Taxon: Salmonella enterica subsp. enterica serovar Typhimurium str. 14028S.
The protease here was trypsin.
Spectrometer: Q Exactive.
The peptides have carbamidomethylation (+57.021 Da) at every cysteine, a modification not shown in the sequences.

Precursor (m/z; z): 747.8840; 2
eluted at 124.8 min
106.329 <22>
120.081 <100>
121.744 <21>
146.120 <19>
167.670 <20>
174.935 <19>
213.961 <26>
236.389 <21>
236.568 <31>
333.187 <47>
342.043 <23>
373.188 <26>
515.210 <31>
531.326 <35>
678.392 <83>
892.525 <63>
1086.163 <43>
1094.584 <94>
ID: (-17.03)-QAAFSDTIFVVGTR
ID confidence: 0.90
Modifications: cyclisation to pyroglutamate on the N-terminus
Monoisotopic mass: 1493.7514 Da
Mass error: +1.3 ppm
Share of listed intensity explained: 58%
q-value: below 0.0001
Measured neutral mass: 1493.753 Da
Annotation: 120.08 = imm F, 333.19 = y3, 531.33 = y5, 678.39 = y6, 892.53 = y8, 1094.58 = y10